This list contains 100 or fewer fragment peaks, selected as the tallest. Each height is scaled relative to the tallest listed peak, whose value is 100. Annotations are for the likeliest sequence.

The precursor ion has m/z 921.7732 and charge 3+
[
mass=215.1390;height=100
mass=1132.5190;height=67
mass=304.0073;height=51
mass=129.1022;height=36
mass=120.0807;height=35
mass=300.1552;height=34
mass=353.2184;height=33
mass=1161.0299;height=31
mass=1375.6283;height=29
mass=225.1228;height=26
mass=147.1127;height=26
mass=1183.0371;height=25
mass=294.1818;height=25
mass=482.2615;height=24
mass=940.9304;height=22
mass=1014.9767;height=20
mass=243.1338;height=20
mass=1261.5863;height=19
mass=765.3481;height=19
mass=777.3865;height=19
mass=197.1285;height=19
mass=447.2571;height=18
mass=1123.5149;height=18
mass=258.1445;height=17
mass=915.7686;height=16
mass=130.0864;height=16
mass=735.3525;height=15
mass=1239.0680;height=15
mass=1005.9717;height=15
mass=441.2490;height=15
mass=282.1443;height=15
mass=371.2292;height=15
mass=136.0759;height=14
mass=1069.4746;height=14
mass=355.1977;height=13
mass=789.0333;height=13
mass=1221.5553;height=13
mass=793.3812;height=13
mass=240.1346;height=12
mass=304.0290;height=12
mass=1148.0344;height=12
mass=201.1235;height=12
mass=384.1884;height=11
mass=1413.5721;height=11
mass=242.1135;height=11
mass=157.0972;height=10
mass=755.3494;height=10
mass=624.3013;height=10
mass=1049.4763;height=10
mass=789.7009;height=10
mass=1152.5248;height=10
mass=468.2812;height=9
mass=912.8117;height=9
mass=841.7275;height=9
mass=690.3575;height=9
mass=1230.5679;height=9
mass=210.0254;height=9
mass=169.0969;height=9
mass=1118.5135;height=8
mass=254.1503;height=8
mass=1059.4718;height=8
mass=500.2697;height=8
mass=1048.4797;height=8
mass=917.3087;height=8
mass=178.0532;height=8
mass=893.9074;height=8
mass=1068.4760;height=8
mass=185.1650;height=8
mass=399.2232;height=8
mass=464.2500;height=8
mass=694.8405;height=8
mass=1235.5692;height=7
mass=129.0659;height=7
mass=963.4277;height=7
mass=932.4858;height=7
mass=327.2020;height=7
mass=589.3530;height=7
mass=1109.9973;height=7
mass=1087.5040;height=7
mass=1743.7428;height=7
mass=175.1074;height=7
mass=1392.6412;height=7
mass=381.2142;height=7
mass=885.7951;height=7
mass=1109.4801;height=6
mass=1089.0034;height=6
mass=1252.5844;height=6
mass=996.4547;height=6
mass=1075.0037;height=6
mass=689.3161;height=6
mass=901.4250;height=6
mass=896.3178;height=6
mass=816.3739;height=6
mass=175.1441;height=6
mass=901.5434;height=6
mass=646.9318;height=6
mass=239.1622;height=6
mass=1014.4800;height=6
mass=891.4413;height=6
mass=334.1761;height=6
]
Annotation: a2 (215.14), y20^2 (1132.52), y1-H2O (129.10), immonium F (120.08), b3 (300.16), b2-H2O (225.12), y1 (147.11), y21^2 (1183.04), y2 (294.18), b5-H2O (482.26), y16^2 (940.93), b2 (243.13), y20-H2O^2 (1123.51), internal GVT (258.14), precursor-H2O^3 (915.77), y1-NH3 (130.09), y5 (735.35), y3 (441.25), b3-H2O (282.14), a4 (371.23), immonium Y (136.08), internal GVTP (355.20), internal GVT-H2O (240.13), internal VT (201.12), internal PASQ (384.19), y11 (1413.57), internal PGS (242.11), internal GV (157.10), internal PGSII (468.28), internal PA (169.10), b5 (500.27), y18^2 (1048.48), b4 (399.22), b4-H2O (381.21), y23-NH3^2 (1252.58), y17-NH3^2 (996.45)
Assignment: EIGVTPASQPGSIIPNSNLDYMFFK + a calcium ion in place of two protons (+37.947 Da) (site open) [weak, 40%]
Neutral mass: 2762.298 Da

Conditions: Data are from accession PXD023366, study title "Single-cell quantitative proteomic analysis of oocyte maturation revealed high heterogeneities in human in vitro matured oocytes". Sample origin: Homo sapiens. Single-cell label-free proteomics compared human oocytes at the germinal vesicle (immature) stage with metaphase II oocytes matured in vitro or in vivo, to describe protein changes during maturation and heterogeneity of in vitro matured oocytes. Several oocytes were often taken from the same donor. Sample details: material: oocyte (single cell); time: germinal vesicle stage; treatment: none (immature). Enzyme used for proteolysis: trypsin. The peptide ions were fragmented by HCD; the mass spectrometer was Q Exactive HF.